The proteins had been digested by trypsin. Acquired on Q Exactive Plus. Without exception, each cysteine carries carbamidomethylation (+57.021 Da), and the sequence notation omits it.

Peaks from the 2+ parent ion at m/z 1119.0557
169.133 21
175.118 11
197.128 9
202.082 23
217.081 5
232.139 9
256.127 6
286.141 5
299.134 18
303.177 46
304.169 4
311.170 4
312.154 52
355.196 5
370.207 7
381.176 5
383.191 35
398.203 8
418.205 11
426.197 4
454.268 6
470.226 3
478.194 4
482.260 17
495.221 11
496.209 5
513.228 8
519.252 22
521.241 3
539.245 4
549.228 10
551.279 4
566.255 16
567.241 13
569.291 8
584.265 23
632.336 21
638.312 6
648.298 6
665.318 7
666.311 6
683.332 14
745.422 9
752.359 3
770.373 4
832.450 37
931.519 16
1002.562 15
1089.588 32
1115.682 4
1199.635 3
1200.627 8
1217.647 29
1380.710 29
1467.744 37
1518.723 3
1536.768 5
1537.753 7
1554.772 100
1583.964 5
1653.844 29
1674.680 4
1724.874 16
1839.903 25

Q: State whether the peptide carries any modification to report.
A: No modification to report.

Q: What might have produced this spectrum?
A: SNPVDAVSSYQSAVSLLTDAGR
Probability: 0.99
Other candidates: -

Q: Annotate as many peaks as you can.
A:
internal PV-CO	169.13
y1	175.12
internal PV	197.13
b2	202.08
internal TD	217.08
y2	232.14
internal VDA	286.14
b3	299.13
y3	303.18
internal NPV	311.17
internal PVD	312.15
a4	370.21
b4-NH3	381.18
internal PVDA	383.19
b4	398.20
y4	418.21
internal NPVD	426.20
internal PVDAV	482.26
b5-H2O	495.22
b5-NH3	496.21
b5	513.23
y5	519.25
b6-H2O	566.26
b6-NH3	567.24
internal PVDAVS	569.29
b6	584.27
y6	632.34
b7-H2O	665.32
b7-NH3	666.31
b7	683.33
y7	745.42
b8-H2O	752.36
b8	770.37
y8	832.45
y9	931.52
y10	1002.56
y11	1089.59
y12-H2O	1199.64
y12-NH3	1200.63
y12	1217.65
y13	1380.71
y14	1467.74
y15-H2O	1536.77
y15-NH3	1537.75
y15	1554.77
y16	1653.84
y17	1724.87
y18	1839.90

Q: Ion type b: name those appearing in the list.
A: b2, b3, b4, b5, b6, b7 and b8.

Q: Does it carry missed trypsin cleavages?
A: Zero.